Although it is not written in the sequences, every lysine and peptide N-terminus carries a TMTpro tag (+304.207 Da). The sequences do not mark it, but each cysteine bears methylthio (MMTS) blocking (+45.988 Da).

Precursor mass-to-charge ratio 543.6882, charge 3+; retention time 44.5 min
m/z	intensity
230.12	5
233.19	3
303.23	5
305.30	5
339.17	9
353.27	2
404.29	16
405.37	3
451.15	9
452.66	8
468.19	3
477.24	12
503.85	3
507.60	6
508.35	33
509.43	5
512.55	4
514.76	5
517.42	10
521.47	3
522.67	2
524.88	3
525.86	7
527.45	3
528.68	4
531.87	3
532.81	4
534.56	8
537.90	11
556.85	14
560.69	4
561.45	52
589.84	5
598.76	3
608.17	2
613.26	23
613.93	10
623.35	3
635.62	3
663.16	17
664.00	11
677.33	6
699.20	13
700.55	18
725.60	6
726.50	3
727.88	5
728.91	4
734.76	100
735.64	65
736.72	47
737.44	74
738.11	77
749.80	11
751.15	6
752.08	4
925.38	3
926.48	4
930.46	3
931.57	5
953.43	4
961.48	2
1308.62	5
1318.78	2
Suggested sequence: VLGKDGK
P(correct): 99%
Elemental formula: C55[13C]21H132N12[15N]6O19
Theoretical neutral mass: 1628.0443 Da
Backbone bonds with an ion: 5 of 6
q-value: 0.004
Measured neutral mass: 1628.043 Da
Residues whose order the peaks leave open: G3-K4
Explained peaks: 404.29 b1 | 405.37 b1+i | 451.15 y1 | 503.85 b4²⁺ | 508.35 y2 | 509.43 y2+i | 517.42 b2 | 537.90 p-H2O³⁺ | 556.85 y5²⁺ | 561.45 b5²⁺ | 589.84 b6²⁺ | 613.26 y6²⁺ | 623.35 y3

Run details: Organism of origin: Homo sapiens. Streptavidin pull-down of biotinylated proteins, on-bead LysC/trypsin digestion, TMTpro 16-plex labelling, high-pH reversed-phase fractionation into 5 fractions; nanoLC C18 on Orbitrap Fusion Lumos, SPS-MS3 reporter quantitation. Sample conditions: strain: neuroblastoma cell line expressing inducible ALK-BirA*; material: cells; extract: streptavidin pull-down of biotinylated proteins. The digestion used trypsin. Acquisition: CID on Orbitrap Fusion Lumos. Fragment m/z values are accurate only to about 0.5.